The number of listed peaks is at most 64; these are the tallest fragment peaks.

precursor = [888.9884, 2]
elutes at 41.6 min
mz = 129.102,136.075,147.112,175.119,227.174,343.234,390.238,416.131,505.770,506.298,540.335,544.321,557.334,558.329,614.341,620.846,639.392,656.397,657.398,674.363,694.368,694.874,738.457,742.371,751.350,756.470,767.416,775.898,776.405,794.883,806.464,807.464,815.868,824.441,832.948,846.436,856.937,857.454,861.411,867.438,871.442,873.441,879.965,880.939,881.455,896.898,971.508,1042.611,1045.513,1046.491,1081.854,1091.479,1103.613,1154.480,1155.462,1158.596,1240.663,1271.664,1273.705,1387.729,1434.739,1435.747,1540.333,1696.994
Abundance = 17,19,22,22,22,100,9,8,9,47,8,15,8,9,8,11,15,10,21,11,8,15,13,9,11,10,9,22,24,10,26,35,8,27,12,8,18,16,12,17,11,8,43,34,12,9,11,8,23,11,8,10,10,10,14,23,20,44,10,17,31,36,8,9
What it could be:
- ILYFHENQLIYPVK	secure, 99%
Modified residues: none
Precursor mass error: +0.7 ppm
Observed mass: 1775.962 Da
Order taken from the database: E6-Q8, P12-V13
Explained peaks:
129.10 → y1-H2O
136.08 → Y immonium
147.11 → y1
227.17 → b2
343.23 → y3
390.24 → b3
506.30 → y4
620.85 → y10++
674.36 → b5
694.37 → y11++
775.90 → y12++
776.41 → y12++ M+1
879.97 → precursor-H2O++
1045.51 → b8
1103.61 → y9
1158.60 → b9
1240.66 → y10
1271.66 → b10
1387.73 → y11
1434.74 → b11
1435.75 → b11 M+1

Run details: Sample details: run type: standard. The spectra were recorded with HCD fragmentation. No biological sample was used; the peptides were synthesised.